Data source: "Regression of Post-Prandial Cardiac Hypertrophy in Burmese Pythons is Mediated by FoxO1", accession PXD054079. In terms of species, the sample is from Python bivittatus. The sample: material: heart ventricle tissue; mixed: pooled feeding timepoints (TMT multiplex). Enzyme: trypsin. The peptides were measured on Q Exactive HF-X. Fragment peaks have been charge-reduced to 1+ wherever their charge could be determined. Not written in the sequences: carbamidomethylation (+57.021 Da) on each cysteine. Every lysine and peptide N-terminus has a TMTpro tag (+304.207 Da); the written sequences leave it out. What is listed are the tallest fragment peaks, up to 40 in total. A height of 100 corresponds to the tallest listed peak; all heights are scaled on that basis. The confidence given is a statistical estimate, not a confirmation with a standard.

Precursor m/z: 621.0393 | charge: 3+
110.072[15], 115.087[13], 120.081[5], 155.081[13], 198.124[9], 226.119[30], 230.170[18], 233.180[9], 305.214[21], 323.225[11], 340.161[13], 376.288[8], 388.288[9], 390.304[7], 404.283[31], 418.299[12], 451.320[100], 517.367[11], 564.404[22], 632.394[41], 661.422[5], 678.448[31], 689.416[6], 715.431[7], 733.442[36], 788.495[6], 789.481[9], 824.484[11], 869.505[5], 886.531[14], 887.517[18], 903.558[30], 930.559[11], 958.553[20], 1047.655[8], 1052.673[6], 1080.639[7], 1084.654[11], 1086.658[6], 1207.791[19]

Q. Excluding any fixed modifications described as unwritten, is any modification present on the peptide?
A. Negative.

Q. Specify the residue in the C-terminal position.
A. Lysine, K.

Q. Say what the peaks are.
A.
451.320 → y1 +K
564.404 → y2 +L
678.448 → y3 +N
903.558 → y5 +PQ
404.283 → b1 +V
517.367 → b2 +L
632.394 → b3 +D
733.442 → b4 +T
887.517 → b6 +PG
958.553 → b7 +A
661.422 → y3-NH3
788.495 → y4-H2O
789.481 → y4-NH3
886.531 → y5-NH3
715.431 → b4-H2O
869.505 → b6-H2O
376.288 → a1
930.559 → a7
155.081 → internal PG
198.124 → internal PQ-CO
226.119 → internal PQ
340.161 → internal PQN
305.214 → whole tag

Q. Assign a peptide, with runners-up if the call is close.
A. VLDTPGAPQNLK
Assignment confidence: 99%

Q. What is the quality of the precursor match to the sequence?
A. The calculated m/z is 621.0395, so the error is -0.3 ppm.

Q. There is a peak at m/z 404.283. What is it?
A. m/z 404.283 = b1; the first residue (V), charge 1+.

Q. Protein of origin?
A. Titin (TTN, A0A9F5I8Y1), residues 21242 to 21253.

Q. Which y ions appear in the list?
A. y1, y2, y3 and y5.